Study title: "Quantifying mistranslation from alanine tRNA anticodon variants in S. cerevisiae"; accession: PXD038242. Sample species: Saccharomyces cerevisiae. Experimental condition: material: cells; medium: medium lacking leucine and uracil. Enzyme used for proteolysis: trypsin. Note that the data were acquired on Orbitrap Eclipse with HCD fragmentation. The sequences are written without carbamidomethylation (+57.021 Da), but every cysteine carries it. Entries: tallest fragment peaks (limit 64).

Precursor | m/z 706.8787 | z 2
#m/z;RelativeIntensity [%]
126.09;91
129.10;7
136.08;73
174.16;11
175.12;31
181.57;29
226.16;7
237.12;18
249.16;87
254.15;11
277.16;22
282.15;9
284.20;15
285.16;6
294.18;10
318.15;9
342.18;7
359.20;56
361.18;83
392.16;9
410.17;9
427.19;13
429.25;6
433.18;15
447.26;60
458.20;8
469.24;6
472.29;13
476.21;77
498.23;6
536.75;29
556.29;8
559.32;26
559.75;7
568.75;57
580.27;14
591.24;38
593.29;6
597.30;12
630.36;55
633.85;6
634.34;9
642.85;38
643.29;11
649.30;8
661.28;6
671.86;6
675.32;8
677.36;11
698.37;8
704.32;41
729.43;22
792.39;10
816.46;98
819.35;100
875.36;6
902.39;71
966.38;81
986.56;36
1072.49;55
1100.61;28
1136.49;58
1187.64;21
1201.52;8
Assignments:
175.12	y1
359.20	y3
472.29	y4
559.32	y5
630.36	y6
729.43	y7
816.46	y8
986.56	y9
1100.61	y10
1187.64	y11
642.85	y12++
427.19	b5
597.30	b6
342.18	y3-NH3
633.85	y12-H2O++
634.34	y12-NH3++
410.17	b5-NH3
580.27	b6-NH3
698.37	parent-NH3++
469.24	int PSNK[Acetyl]
126.09	imm(K(ac)-NH3)
Suggested sequence: AGPSNK[Acetyl]SVASLPSR, 0.99
Molecular formula: C59H101N19O21
Calculated mass: 1411.7419 Da
Mass error: +0.6 ppm
Bond coverage: 11 of 13
Species: Saccharomyces cerevisiae